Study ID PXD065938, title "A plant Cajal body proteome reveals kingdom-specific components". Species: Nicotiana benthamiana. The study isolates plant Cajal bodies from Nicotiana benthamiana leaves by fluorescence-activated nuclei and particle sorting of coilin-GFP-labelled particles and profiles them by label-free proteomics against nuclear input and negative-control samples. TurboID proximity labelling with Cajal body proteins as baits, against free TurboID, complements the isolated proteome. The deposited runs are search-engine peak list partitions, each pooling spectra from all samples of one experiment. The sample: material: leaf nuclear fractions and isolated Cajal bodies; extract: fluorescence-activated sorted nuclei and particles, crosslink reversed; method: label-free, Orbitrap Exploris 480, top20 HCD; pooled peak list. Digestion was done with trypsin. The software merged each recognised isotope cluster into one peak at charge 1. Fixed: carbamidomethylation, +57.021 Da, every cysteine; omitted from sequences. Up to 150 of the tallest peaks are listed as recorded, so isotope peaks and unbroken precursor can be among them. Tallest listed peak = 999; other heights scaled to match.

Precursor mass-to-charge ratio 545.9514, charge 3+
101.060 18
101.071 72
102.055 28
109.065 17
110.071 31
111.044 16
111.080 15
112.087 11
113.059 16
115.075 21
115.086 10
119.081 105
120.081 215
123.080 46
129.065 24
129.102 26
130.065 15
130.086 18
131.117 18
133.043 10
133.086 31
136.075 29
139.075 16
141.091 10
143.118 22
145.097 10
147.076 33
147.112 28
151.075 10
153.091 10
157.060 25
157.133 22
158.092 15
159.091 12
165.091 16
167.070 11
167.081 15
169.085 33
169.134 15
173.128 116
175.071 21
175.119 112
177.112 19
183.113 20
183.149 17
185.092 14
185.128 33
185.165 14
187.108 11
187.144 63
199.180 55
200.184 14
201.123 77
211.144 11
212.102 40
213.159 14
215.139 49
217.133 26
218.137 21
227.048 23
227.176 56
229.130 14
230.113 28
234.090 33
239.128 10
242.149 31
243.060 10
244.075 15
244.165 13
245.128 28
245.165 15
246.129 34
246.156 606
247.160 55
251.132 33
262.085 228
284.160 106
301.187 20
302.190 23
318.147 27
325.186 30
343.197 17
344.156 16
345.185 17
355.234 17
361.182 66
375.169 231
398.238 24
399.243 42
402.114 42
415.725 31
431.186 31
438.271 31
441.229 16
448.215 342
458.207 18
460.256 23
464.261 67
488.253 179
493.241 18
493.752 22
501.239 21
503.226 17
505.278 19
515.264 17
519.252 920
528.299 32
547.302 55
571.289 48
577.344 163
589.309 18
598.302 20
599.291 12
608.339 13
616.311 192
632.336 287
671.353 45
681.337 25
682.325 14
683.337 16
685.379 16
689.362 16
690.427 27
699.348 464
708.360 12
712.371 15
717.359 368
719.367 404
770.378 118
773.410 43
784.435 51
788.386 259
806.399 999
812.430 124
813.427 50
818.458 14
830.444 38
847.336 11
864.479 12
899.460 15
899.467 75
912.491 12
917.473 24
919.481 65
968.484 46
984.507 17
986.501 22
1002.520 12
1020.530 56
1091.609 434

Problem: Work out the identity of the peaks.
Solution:
m/z 175.119: y1
m/z 246.156: y2
m/z 361.182: y3
m/z 448.215: y4
m/z 519.252: y5
m/z 632.336: y6
m/z 719.367: y7
m/z 806.399: y8
m/z 919.481: y9
m/z 1020.530: y10
m/z 262.085: b2
m/z 375.169: b3
m/z 488.253: b4
m/z 616.311: b5
m/z 717.359: b6
m/z 830.444: b7
m/z 917.473: b8
m/z 158.092: y1-17
m/z 229.130: y2-17
m/z 344.156: y3-17
m/z 431.186: y4-17
m/z 501.239: y5-18
m/z 788.386: y8-18
m/z 1002.520: y10-18
m/z 244.075: b2-18
m/z 598.302: b5-18
m/z 599.291: b5-17
m/z 699.348: b6-18
m/z 812.430: b7-18
m/z 899.467: b8-18
m/z 986.501: b9-18
m/z 234.090: a2
m/z 460.256: a4
m/z 689.362: a6
m/z 147.076: int SS-28
m/z 157.060: int SS-18
m/z 157.133: int LA-28
m/z 173.128: int LS-28
m/z 175.071: int SS
m/z 183.113: int LS-18
m/z 185.128: int LA
m/z 187.144: int TL-28
m/z 199.180: int LL-28
m/z 201.123: int LS
m/z 212.102: int QT-18
m/z 215.139: int TL
m/z 227.176: int LL
m/z 230.113: int QT
m/z 242.149: int LQ
m/z 325.186: int LQT-18
m/z 343.197: int LQT
m/z 355.234: int LLQ
m/z 515.264: int CLLQ
m/z 101.071: Q immonium
m/z 112.087: R-17 immonium
m/z 133.043: C(cam) immonium
m/z 200.184: int LL-28+i
m/z 247.160: y2+i
m/z 813.427: b7-18+i

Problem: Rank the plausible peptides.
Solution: TCLLQTLSSLASDAR [99%]

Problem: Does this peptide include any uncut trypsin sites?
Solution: It has none.

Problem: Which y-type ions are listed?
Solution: y1, y2, y3, y4, y5, y6, y7, y8, y9 and y10.